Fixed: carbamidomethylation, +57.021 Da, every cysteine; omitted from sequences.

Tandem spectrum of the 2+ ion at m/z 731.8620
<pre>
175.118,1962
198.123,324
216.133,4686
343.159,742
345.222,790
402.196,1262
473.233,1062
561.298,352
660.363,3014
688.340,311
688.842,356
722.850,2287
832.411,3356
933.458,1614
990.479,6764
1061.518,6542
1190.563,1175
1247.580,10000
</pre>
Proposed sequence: SKGEAGTGDVSEAVR
Confidence: near certain
Also possible: nothing close
Modified residues: none; Chemical formula: C58H99N19O25; Calculated monoisotopic mass: 1461.7059 Da; Backbone bonds with an ion: 11 of 14; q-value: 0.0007
Explained peaks:
175.118  y1+
198.123  b2-H2O+
216.133  b2+
345.222  y3+
402.196  b4+
473.233  b5+
561.298  y5+
660.363  y6+
688.340  y14++
688.842  y14++ M+1
722.850  prec-H2O++
832.411  y8+
933.458  y9+
990.479  y10+
1061.518  y11+
1190.563  y12+
1247.580  y13+

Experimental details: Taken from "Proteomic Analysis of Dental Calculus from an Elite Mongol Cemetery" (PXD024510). Recorded for this sample: organism: Homo sapiens; material: dental calculus (archaeological); extract: SP3 protein extraction, trypsin digest. Digestion: trypsin. Recorded on Q Exactive.